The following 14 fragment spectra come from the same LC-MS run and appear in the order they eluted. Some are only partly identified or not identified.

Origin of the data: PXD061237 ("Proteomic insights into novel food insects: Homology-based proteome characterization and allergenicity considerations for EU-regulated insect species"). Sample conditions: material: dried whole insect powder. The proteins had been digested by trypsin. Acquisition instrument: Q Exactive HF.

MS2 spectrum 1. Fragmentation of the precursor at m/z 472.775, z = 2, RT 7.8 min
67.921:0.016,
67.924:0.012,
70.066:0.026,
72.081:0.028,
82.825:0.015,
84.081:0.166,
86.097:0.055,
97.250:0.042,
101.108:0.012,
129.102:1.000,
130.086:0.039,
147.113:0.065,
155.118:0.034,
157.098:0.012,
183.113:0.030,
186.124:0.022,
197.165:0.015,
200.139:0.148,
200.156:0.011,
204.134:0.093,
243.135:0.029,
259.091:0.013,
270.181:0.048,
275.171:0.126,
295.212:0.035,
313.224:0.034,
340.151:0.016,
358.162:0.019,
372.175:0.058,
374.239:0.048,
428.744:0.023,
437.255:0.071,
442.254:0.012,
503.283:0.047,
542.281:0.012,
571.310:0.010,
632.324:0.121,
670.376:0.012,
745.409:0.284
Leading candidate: no confident match

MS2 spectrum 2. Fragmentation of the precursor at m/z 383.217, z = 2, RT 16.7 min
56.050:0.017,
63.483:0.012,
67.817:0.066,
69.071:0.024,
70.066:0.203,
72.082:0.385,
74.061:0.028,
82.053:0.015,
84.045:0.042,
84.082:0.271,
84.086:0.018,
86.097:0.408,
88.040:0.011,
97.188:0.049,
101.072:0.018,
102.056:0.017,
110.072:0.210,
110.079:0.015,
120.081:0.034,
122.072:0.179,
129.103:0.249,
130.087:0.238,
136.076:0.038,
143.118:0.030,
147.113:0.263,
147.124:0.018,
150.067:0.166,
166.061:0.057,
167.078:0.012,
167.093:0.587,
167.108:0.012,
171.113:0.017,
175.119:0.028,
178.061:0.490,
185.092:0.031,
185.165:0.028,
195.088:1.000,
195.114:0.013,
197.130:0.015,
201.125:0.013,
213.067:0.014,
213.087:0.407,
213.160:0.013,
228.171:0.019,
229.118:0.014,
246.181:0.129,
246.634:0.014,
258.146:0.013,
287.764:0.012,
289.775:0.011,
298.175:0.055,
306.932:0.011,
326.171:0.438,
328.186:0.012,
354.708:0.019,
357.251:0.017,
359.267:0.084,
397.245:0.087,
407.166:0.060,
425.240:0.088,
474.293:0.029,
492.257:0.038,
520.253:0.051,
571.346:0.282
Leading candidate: GHPDIVK
Confidence: confident, 99%
Matched intensity: 77%
Peptide ends: one end was not made by the enzyme
Fragment ions:
147.113	y1
246.181	y2
359.267	y3
474.293	y4
571.346	y5
354.708	y6^2+
195.088	b2
407.166	b4
520.253	b5
129.103	y1-H2O
130.087	y1-NH3
228.171	y2-H2O
167.093	a2
492.257	a5
185.092	PD-CO internal
185.165	IV-CO internal
201.125	DI-CO internal
213.087	PD internal
213.160	IV internal
229.118	DI internal
326.171	PDI internal
328.186	DIV internal
425.240	PDIV internal
70.066	P immonium
72.082	V immonium
84.082	K-NH3 immonium
86.097	L/I immonium
88.040	D immonium
110.072	H immonium

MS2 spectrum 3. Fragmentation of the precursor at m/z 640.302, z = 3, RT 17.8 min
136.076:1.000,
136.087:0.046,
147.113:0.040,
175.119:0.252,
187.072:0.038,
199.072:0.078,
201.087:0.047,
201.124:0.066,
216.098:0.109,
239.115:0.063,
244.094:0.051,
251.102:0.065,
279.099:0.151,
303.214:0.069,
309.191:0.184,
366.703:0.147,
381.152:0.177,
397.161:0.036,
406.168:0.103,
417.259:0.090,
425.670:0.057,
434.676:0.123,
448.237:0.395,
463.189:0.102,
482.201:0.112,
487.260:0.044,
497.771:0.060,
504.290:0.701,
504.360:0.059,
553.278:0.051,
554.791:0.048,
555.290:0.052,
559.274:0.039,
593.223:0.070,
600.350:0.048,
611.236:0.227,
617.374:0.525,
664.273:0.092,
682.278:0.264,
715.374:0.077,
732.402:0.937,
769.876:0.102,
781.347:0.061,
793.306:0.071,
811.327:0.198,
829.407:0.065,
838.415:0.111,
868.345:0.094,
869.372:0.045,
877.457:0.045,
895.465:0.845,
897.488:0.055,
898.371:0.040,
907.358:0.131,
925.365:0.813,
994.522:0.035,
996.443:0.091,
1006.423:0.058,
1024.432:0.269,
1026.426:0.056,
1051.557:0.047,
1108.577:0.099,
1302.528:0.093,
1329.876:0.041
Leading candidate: (cam)-GEHTEAEGGVYDISNKR
Confidence: leaning, 75%
Fragment ions:
175.119	y1
303.214	y2
417.259	y3
504.290	y4
617.374	y5
309.191	y5^2+
732.402	y6
366.703	y6^2+
895.465	y7
448.237	y7^2+
994.522	y8
497.771	y8^2+
1051.557	y9
1108.577	y10
554.791	y10^2+
769.876	y14^2+
838.415	y15^2+
559.274	y15^3+
244.094	b2
381.152	b3
482.201	b4
611.236	b5
682.278	b6
811.327	b7
406.168	b7^2+
868.345	b8
434.676	b8^2+
925.365	b9
463.189	b9^2+
1024.432	b10
1302.528	b12
487.260	y4-NH3
600.350	y5-NH3
715.374	y6-NH3
877.457	y7-H2O
829.407	y15-H2O^2+
664.273	b6-H2O
793.306	b7-H2O
397.161	b7-H2O^2+
425.670	b8-H2O^2+
907.358	b9-H2O
1006.423	b10-H2O
216.098	a2
996.443	a10
187.072	EG internal
201.087	EA internal
201.124	IS internal
239.115	HT internal
251.102	YD-CO internal
279.099	YD internal
136.076	Y immonium
555.290	y10^2+ M+1

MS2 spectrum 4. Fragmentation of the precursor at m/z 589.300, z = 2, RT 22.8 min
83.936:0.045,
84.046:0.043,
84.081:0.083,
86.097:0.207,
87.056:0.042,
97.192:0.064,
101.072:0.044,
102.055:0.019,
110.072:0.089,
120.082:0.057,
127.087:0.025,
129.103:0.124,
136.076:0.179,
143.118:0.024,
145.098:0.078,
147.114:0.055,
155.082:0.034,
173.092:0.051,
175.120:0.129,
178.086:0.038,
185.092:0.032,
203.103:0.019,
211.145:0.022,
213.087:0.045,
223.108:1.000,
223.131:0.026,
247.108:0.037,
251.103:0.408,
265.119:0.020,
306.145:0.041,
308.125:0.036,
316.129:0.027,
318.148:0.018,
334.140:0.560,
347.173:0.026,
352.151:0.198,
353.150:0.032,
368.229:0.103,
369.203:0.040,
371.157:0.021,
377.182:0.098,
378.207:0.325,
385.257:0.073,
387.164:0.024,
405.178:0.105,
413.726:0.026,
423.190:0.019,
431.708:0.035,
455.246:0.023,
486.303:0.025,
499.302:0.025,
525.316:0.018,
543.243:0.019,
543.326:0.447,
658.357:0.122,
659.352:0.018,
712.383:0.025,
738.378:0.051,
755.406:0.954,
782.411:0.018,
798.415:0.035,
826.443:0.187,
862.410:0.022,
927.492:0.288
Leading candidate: SYTAPDGTPIR
Confidence: confident, 99%
Matched intensity: 82%
Peptide ends: one end was not made by the enzyme
Fragment ions:
175.120	y1
385.257	y3
486.303	y4
543.326	y5
658.357	y6
755.406	y7
378.207	y7^2+
826.443	y8
413.726	y8^2+
927.492	y9
251.103	b2
352.151	b3
423.190	b4
368.229	y3-NH3
525.316	y5-H2O
738.378	y7-NH3
369.203	y7-H2O^2+
455.246	y9-H2O^2+
334.140	b3-H2O
405.178	b4-H2O
223.108	a2
145.098	TA-CO internal
155.082	TA-H2O internal
173.092	TA internal
185.092	PD-CO internal
211.145	PI internal
213.087	PD internal
247.108	YT-H2O internal
265.119	YT internal
371.157	PDGT internal
86.097	L/I immonium
136.076	Y immonium

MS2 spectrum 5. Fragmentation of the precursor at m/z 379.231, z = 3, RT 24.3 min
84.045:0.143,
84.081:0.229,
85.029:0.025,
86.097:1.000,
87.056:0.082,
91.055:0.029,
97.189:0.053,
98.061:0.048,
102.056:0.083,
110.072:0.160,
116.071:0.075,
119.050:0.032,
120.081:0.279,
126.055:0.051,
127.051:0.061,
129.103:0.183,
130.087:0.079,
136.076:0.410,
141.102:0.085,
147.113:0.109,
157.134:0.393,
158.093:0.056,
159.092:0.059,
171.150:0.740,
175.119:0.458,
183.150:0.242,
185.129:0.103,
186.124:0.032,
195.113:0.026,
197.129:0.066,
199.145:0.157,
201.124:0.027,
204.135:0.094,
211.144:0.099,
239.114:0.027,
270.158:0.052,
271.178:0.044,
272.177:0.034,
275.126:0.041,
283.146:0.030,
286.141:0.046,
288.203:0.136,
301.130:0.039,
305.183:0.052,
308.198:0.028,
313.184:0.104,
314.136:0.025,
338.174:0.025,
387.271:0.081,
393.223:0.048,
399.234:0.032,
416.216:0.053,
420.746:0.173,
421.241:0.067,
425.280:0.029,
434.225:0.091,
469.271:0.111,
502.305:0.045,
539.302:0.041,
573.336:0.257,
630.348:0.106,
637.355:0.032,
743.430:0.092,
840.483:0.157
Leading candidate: VVPPILT(-h2o)ETGK
Confidence: fairly confident, 85%
Matched intensity: 49%
Fragment ions:
147.113	y1
204.135	y2
305.183	y3
434.225	y4
630.348	y6
743.430	y7
840.483	y8
420.746	y8^2+
469.271	y9^2+
313.184	y9^3+
199.145	b2
129.103	y1-H2O
130.087	y1-NH3
186.124	y2-H2O
416.216	y4-H2O
171.150	a2
308.198	PPI internal
314.136	T(-h2o)ET internal
637.355	PILT(-h2o)ET internal
84.045	E-H2O immonium
84.081	K-NH3 immonium
86.097	L/I immonium
102.056	E immonium

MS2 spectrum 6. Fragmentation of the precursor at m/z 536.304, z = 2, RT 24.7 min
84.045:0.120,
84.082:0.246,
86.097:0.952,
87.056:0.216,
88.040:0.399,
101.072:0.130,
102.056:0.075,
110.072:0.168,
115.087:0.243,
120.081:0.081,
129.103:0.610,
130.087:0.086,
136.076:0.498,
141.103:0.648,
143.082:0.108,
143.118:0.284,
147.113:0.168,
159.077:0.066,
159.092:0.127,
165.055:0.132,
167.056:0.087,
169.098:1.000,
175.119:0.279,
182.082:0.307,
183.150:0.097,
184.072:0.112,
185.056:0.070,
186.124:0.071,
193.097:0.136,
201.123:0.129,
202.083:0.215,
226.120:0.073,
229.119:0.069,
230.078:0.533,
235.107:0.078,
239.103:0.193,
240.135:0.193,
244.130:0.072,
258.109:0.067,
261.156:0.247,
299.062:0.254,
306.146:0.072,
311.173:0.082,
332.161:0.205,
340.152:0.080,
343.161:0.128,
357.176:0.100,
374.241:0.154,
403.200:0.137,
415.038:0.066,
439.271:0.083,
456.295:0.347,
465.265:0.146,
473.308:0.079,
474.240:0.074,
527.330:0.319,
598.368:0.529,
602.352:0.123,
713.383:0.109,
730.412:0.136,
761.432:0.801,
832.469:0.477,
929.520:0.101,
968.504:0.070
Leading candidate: AAPAYAAPLAR
Confidence: confident, 99%
Matched intensity: 40%
Peptide ends: one end was not made by the enzyme
Fragment ions:
175.119	y1
456.295	y4
527.330	y5
598.368	y6
761.432	y7
832.469	y8
929.520	y9
465.265	y9^2+
143.082	b2
240.135	b3
311.173	b4
474.240	b5
439.271	y4-NH3
115.087	a2
306.146	AYA internal
332.161	PAY internal
403.200	APAY internal
86.097	L/I immonium
136.076	Y immonium

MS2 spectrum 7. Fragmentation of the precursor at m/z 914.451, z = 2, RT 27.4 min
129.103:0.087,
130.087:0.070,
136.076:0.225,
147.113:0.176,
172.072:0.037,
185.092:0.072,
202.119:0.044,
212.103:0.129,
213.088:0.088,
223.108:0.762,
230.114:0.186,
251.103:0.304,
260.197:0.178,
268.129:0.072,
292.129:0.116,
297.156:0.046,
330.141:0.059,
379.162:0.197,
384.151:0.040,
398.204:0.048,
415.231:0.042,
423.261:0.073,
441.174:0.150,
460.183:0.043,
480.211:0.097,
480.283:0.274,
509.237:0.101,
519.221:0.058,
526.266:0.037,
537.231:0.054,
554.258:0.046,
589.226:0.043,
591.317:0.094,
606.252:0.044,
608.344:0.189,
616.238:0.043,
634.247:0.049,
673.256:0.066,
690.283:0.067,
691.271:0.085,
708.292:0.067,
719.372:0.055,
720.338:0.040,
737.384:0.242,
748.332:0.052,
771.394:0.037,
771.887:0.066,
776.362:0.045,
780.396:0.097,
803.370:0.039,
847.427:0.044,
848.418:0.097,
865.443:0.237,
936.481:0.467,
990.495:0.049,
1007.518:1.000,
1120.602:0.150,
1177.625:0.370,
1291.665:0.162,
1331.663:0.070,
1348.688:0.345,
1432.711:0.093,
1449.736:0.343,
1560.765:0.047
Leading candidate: SYQTGNGIAAQEQGYLK
Confidence: confident, 99%
Matched intensity: 87%
Peptide ends: one end was not made by the enzyme
Fragment ions:
147.113	y1
260.197	y2
423.261	y3
480.283	y4
608.344	y5
737.384	y6
865.443	y7
936.481	y8
1007.518	y9
1120.602	y10
1177.625	y11
1291.665	y12
1348.688	y13
1449.736	y14
251.103	b2
379.162	b3
480.211	b4
537.231	b5
708.292	b7
129.103	y1-H2O
130.087	y1-NH3
591.317	y5-NH3
719.372	y6-H2O
847.427	y7-H2O
848.418	y7-NH3
990.495	y9-NH3
1331.663	y13-NH3
1432.711	y14-NH3
1560.765	y15-NH3
780.396	y15-H2O^2+
519.221	b5-H2O
634.247	b6-NH3
690.283	b7-H2O
691.271	b7-NH3
803.370	b8-H2O
223.108	a2
509.237	a5
172.072	GN internal
202.119	QT-CO internal
212.103	QT-H2O internal
230.114	QT internal
292.129	YQ internal
330.141	TGNG internal
136.076	Y immonium

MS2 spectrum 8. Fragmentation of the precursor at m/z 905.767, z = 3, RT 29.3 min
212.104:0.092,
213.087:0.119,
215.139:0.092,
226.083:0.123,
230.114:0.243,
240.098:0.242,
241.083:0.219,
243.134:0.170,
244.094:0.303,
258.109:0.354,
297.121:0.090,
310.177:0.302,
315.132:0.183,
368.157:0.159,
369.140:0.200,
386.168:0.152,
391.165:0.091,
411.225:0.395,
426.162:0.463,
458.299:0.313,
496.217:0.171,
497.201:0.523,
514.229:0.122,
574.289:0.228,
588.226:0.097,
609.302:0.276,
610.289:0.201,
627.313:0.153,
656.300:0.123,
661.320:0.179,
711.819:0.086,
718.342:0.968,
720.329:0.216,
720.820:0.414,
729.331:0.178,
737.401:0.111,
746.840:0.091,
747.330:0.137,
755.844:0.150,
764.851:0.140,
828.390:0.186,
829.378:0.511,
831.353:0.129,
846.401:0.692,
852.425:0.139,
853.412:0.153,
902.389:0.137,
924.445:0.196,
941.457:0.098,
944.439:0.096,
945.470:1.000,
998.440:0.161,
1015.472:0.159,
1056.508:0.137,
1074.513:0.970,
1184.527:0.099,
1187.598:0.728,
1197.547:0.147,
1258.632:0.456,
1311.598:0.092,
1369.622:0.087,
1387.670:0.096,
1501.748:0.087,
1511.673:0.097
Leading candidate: QEQGALKN(deam)AGSENEALEVQGSYTYK
Confidence: tentative, 50%
Lower-ranked matches: QEQGALKN(deam)AGSENEAIEVQGSYTYK - tentative, 50%
Fragment ions, assuming the first:
310.177	y2
411.225	y3
574.289	y4
661.320	y5
718.342	y6
846.401	y7
945.470	y8
1074.513	y9
1187.598	y10
1258.632	y11
1387.670	y12
258.109	b2
386.168	b3
514.229	b5
627.313	b6
729.331	b14^2+
764.851	b15^2+
828.390	y7-H2O
829.378	y7-NH3
1056.508	y9-H2O
240.098	b2-H2O
241.083	b2-NH3
368.157	b3-H2O
369.140	b3-NH3
426.162	b4-NH3
496.217	b5-H2O
497.201	b5-NH3
609.302	b6-H2O
610.289	b6-NH3
737.401	b7-H2O
852.425	b8-H2O
853.412	b8-NH3
924.445	b9-NH3
1197.547	b12-NH3
656.300	b13-NH3^2+
720.329	b14-H2O^2+
720.820	b14-NH3^2+
1511.673	b15-NH3
755.844	b15-H2O^2+
230.114	a2
215.139	LE-CO internal
226.083	EN-H2O internal
243.134	LE internal
244.094	EN internal
297.121	EQG-H2O internal
315.132	EQG internal

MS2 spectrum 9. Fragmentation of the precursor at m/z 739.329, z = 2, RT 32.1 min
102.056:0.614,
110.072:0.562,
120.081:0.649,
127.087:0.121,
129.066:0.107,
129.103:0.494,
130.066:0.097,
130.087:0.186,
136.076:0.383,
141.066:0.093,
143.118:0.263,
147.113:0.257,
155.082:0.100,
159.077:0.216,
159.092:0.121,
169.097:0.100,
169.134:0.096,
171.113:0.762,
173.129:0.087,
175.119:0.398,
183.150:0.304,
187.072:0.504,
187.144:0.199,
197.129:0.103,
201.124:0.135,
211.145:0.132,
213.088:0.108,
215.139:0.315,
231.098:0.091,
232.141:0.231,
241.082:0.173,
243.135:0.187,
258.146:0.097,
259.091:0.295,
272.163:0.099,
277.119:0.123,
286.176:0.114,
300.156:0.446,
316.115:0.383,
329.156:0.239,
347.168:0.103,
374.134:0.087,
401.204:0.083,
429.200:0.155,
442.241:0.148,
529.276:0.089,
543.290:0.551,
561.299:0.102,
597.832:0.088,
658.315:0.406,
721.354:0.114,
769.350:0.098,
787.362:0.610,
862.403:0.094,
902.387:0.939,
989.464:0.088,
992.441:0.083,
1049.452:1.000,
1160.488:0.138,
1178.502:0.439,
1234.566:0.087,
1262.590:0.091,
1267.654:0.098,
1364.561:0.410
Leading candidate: none found

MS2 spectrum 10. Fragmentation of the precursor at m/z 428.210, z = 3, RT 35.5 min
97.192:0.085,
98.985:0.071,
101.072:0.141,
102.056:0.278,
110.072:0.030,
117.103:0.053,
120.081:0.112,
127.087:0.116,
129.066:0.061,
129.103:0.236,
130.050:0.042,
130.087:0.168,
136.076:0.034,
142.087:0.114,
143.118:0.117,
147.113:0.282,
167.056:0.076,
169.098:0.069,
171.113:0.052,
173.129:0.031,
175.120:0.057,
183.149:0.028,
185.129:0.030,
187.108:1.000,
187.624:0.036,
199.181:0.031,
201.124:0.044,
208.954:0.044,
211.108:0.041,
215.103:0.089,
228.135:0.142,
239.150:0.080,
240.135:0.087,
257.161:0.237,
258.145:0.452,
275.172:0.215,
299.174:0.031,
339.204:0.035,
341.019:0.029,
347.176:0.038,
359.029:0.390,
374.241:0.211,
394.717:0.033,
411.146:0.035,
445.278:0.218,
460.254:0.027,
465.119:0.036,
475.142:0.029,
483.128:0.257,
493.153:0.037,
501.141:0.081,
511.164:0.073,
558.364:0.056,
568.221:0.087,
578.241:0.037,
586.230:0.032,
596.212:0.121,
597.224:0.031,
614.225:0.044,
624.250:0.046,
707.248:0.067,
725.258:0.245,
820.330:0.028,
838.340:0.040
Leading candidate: DVEDLELAVQK, carrying an aluminium ion in place of three protons (+23.958 Da) at an undetermined site
Confidence: fairly confident, 90%
Fragment ions:
147.113	y1
275.172	y2
374.241	y3
187.624	y3^2+
445.278	y4
558.364	y5
215.103	b2
483.128	b4
596.212	b5
725.258	b6
838.340	b7
129.103	y1-H2O
130.087	y1-NH3
257.161	y2-H2O
258.145	y2-NH3
465.119	b4-H2O
707.248	b6-H2O
820.330	b7-H2O
187.108	a2
568.221	a5
143.118	AV-CO internal
171.113	AV internal
185.129	LA internal
228.135	VQ internal
299.174	AVQ internal
511.164	E(al)DLE internal
101.072	Q immonium
102.056	E immonium

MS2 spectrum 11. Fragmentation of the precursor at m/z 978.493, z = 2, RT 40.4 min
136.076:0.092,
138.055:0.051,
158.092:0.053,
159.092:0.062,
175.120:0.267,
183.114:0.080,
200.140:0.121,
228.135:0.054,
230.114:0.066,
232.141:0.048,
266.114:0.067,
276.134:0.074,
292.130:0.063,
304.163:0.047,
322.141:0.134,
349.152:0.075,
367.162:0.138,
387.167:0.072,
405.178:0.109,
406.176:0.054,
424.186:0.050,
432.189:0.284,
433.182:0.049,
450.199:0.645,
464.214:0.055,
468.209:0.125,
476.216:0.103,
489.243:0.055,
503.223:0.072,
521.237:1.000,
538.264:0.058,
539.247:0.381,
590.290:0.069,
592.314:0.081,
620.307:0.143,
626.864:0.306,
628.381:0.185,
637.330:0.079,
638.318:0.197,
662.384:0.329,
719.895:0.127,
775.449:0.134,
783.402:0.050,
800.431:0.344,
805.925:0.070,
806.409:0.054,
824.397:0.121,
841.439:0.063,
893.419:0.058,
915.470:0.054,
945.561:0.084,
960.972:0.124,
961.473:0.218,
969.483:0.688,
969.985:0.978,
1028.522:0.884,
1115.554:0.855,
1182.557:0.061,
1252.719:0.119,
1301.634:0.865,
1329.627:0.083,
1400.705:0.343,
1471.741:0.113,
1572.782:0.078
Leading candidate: not identified

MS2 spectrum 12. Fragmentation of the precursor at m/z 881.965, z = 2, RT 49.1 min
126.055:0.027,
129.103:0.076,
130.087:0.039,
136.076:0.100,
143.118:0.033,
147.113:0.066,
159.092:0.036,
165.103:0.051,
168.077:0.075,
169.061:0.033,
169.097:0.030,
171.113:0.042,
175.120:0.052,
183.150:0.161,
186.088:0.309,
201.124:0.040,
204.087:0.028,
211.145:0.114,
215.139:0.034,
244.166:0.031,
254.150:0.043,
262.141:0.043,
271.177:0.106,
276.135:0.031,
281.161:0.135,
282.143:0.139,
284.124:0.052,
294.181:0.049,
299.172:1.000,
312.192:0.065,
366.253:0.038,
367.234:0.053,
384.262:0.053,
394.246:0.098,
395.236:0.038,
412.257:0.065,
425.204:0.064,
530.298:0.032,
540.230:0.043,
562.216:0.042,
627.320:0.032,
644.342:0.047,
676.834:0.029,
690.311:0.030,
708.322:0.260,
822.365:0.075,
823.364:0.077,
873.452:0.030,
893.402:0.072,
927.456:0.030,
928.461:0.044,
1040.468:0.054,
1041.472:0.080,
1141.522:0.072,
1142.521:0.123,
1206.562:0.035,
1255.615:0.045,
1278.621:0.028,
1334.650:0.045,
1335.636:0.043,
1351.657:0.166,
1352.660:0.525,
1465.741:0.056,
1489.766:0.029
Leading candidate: unassigned

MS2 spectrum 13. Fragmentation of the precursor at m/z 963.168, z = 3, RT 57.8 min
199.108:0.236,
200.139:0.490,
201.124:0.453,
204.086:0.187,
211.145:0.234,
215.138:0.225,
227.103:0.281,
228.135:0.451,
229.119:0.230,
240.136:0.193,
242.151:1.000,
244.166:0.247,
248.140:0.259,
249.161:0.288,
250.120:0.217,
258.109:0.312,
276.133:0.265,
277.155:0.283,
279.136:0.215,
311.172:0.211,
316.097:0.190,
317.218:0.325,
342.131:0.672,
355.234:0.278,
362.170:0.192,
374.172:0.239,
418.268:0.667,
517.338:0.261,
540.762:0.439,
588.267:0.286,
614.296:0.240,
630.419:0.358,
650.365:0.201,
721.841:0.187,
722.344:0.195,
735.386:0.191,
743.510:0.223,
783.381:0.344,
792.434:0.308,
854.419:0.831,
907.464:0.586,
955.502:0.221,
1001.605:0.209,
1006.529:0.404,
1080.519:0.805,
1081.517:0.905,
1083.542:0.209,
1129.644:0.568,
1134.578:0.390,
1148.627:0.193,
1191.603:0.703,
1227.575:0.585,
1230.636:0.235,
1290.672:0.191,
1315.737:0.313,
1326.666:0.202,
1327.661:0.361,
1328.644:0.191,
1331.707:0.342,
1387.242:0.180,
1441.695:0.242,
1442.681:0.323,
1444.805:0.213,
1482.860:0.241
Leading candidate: (cam)-FAAIHADAPEFVDMSVEQEILVTGIK
Confidence: doubtful, 20%
Lower-ranked matches: FAAIH(cam)ADAPEFVDMSVEQEILVTGIK - doubtful, 15%
Fragment ions, assuming the first:
317.218	y3
418.268	y4
517.338	y5
630.419	y6
743.510	y7
1129.644	y10
1315.737	y12
276.133	b2
783.381	b7
854.419	b8
1080.519	b10
540.762	b10^2+
1227.575	b11
614.296	b11^2+
1326.666	b12
1441.695	b13
201.124	y4-NH3^2+
248.140	a2
258.109	ADA internal
362.170	FVD internal
374.172	PEF internal
588.267	PEFVD internal
1081.517	b10 M+1

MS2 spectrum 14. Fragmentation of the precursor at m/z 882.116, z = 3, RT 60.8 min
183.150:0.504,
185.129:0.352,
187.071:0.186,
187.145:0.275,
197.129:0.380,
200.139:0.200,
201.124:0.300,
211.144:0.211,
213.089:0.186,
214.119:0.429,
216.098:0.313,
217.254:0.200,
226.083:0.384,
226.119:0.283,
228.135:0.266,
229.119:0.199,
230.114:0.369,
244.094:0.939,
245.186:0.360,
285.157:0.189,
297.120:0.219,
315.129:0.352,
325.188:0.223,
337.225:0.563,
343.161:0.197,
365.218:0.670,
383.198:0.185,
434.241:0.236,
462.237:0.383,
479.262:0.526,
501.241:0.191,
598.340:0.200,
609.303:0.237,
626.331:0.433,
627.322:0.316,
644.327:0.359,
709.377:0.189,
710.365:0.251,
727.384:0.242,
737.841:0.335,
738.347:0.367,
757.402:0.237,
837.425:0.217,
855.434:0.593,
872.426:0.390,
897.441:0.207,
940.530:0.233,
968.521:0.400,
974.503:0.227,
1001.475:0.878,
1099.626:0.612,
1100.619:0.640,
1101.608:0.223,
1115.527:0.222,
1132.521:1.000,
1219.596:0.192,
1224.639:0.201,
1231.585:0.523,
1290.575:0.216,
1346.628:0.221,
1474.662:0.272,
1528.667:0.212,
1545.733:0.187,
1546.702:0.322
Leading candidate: LASDKELDEMVNEAPGPINFTQLL
Confidence: fairly confident, 90%
Matched intensity: 42%
Peptide ends: one end was not made by the enzyme
Fragment ions:
245.186	y2
1099.626	y10
185.129	b2
644.327	b6
757.402	b7
872.426	b8
1001.475	b9
501.241	b9^2+
1132.521	b10
1231.585	b11
1474.662	b13
737.841	b13^2+
1545.733	b14
1528.667	b14-NH3
226.119	APG internal
297.120	NEA-H2O internal
315.129	NEA internal
325.188	PIN internal
343.161	VNE internal
365.218	PGPI internal
479.262	PGPIN internal
626.331	PGPINF internal
738.347	b13^2+ M+1